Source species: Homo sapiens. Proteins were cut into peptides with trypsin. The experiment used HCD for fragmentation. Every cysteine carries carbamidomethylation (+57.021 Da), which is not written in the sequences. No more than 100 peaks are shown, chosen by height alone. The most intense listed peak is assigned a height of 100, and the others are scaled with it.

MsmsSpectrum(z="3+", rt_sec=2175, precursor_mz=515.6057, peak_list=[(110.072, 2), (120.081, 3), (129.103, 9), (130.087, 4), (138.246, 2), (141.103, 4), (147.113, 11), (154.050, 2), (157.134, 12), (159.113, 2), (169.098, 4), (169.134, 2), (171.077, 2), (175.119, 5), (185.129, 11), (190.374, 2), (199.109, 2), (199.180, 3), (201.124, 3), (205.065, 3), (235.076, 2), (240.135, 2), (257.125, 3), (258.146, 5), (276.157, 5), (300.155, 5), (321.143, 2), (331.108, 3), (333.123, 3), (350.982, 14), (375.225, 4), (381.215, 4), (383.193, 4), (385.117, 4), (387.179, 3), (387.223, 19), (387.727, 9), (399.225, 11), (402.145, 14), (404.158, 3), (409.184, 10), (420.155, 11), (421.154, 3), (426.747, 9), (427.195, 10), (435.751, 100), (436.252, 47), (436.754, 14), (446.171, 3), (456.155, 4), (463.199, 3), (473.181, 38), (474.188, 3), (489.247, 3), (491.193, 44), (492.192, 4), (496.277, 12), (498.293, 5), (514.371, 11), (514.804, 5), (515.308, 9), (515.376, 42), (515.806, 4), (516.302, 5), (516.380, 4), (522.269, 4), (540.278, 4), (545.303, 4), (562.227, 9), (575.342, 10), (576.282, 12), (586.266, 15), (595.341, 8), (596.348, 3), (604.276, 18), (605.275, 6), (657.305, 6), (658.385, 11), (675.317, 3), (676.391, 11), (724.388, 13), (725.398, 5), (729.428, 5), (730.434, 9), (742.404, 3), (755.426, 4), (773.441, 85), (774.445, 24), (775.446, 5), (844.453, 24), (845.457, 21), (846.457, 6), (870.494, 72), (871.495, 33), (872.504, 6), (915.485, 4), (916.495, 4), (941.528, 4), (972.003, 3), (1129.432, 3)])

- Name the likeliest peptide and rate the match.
  SM(ox)GGAAIAPPTSLVEK
Assignment confidence: secure, 99%

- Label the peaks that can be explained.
  129.103  y1-H2O
130.087  y1-NH3
141.103  internal-AP-CO
147.113  y1
157.134  internal-AI-CO
169.098  internal-AP
171.077  b2-CH4SO
185.129  internal-AI
199.109  internal-PT
201.124  internal-SL
205.065  internal-M(ox)G
235.076  b2
257.125  internal-GGAA
258.146  y2-H2O
276.157  y2
331.108  b4-H2O
333.123  internal-M(ox)GGA
375.225  y3
383.193  internal-PPTS
387.223  y7 2+
387.727  y7 2+ M+1
399.225  internal-PTSL
402.145  b5-H2O
420.155  b5
426.747  y8-H2O 2+
427.195  b6-CH4SO
435.751  y8 2+
436.252  y8 2+ M+1
436.754  y8 2+ M+2
463.199  a6
473.181  b6-H2O
474.188  b6-H2O M+1
491.193  b6
492.192  b6 M+1
496.277  internal-PPTSL
498.293  internal-PTSLV
540.278  b7-CH4SO
575.342  y5
576.282  a7
586.266  b7-H2O
604.276  b7
605.275  b7 M+1
657.305  b8-H2O
658.385  y6-H2O
675.317  b8
676.391  y6
755.426  y7-H2O
773.441  y7
774.445  y7 M+1
775.446  y7 M+2
870.494  y8
871.495  y8 M+1
872.504  y8 M+2
941.528  y9

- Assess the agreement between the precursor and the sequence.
  Calculation gives m/z 515.6045, hence an error of +2.4 ppm.

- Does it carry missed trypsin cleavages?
  Count: 0.